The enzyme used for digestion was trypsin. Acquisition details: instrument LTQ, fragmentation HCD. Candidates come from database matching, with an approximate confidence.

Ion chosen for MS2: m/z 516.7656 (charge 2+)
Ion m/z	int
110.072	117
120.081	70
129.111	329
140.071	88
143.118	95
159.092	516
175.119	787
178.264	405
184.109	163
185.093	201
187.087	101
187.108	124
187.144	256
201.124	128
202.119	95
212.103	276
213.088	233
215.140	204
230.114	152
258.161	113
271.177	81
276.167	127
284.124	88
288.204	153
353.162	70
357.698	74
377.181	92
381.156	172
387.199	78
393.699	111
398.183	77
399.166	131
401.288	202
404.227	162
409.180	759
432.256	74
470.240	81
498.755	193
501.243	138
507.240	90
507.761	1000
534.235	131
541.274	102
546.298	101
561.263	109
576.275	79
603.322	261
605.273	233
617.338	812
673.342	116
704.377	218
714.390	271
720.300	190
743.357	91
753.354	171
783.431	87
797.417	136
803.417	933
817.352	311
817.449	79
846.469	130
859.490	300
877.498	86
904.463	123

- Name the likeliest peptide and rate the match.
  QTWVNQTR
Probability: 99%
Lower-ranked matches: nothing close

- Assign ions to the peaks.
  159.092  Imm-W
175.119  y1
202.119  a2
212.103  b2-H2O
213.088  b2-NH3
230.114  b2
276.167  y2
387.199  y3-NH3
393.699  y6-NH3++
398.183  b3-H2O
399.166  b3-NH3
404.227  y3
501.243  y4-NH3
507.761  prec-H2O++
617.338  y5
803.417  y6
904.463  y7

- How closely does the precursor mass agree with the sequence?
  That is an error of +1.7 ppm, since the calculated m/z is 516.7647.

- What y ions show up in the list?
  y1, y2, y3, y5, y6 and y7.